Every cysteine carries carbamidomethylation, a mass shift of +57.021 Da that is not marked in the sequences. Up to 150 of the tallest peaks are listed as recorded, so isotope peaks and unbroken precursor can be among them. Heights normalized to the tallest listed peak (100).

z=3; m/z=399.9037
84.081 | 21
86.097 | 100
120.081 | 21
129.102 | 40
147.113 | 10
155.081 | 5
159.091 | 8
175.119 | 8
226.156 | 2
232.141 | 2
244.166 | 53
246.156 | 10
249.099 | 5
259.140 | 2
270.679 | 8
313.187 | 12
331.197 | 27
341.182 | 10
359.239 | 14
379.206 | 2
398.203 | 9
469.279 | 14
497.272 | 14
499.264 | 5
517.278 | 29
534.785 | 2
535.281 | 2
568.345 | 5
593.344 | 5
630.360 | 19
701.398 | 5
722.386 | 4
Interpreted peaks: 147.113 y1 +K, 244.166 y2 +P, 331.197 y3 +S, 517.278 y4 +W, 259.140 y4^2, 630.360 y5 +L, 469.279 b5, 568.345 b6 +V, 129.102 y1-18, 226.156 y2-18, 313.187 y3-18, 499.264 y4-18, 341.182 PSGV internal, 84.081 imm K-17, 86.097 imm L/I, 159.091 imm W
Call: VKPSGVLWSPK
Reliability: 99%
Modifications: none | Molecular formula: C57H92N14O14 | Explained intensity: 76% | Cleavages seen: 6 of 10 | Protein match: Uncharacterized protein (PP_5516, A0A140FW71) | Location: 48-58 | Order not shown by the fragments: V1-G5
Probably mixed in: IQHVESFLAR (3+, m/z 400.56): 175.119 y1, 246.156 y2, 359.239 y3, 379.206 b3, 593.344 y5, 722.386 y6

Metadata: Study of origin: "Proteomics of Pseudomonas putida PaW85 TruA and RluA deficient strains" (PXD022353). Derived from Pseudomonas putida KT2440. Conditions of this sample: strain: PaW85 (KT2440 isogenic); material: whole cells; genotype: rluA deletion; medium: M9 glucose + casamino acids; time: mid-log phase. Digest: trypsin. The experiment used LTQ Orbitrap XL as its mass spectrometer.